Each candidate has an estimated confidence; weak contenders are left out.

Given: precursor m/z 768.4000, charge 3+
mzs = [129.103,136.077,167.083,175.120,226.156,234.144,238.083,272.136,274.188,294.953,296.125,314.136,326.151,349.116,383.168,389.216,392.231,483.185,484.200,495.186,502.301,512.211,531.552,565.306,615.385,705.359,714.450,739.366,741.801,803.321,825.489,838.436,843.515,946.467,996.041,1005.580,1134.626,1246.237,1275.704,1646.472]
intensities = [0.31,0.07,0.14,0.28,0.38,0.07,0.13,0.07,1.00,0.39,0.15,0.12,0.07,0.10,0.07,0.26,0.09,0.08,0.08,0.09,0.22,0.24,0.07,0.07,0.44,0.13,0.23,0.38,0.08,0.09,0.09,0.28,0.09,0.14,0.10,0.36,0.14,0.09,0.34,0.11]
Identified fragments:
- 274.19: y2
- 615.39: y5
- 1005.58: y8
- 175.12: y1
- 389.22: y3
- 714.45: y6
- 502.30: y4
- 1134.63: y9
- 825.49: y7-17
- 383.17: b3-18
- 136.08: imm Y
Proposed peptides:
1. [+42.0106]-RSDLERQNQEYQVLLDVR	fairly confident
Monoisotopic mass: 2302.1666 Da
Precursor error: +5.0 ppm
Matched intensity: 41%
Residues the ladder does not order: R1-Q9, Y11-Q12

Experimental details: The sample analysed here came from Homo sapiens. Note that fragmentation was by HCD.